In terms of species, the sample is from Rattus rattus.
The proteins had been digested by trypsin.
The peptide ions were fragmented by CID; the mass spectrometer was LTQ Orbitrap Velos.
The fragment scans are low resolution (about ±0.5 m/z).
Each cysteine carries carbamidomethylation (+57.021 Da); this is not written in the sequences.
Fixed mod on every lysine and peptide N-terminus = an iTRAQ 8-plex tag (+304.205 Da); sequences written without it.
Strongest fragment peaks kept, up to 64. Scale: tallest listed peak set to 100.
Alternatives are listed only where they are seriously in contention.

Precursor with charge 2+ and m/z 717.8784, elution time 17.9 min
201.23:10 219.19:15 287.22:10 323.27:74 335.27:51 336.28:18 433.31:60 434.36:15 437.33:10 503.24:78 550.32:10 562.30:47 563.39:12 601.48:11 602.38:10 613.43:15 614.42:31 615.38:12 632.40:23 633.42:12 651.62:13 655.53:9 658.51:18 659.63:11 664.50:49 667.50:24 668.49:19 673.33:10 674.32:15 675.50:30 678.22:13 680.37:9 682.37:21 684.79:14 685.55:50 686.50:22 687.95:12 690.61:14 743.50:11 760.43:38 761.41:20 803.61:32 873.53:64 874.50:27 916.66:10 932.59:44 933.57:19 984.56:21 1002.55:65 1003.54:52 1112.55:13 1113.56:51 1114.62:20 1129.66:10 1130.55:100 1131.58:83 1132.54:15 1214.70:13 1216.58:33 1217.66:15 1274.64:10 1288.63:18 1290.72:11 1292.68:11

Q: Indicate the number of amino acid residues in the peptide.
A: Its length is 9 residues.

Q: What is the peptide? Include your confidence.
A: QELQEAQER 99%

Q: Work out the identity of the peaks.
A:
  287.22 y2-NH3
  433.31 b1
  434.36 b1 M+1
  437.33 y7++
  503.24 y4
  562.30 b2
  563.39 b2 M+1
  632.40 y5
  633.42 y5 M+1
  658.51 b3-NH3
  675.50 b3
  760.43 y6
  761.41 y6 M+1
  803.61 b4
  873.53 y7
  874.50 y7 M+1
  932.59 b5
  933.57 b5 M+1
  984.56 y8-H2O
  1002.55 y8

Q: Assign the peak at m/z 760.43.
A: Peak at m/z 760.43, assigned y6: the last 6 residues (QEAQER), charge 1+.

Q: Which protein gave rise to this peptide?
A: Golgin subfamily A member 2 (Golga2, Q62839, Rattus norvegicus), residues 673 to 681.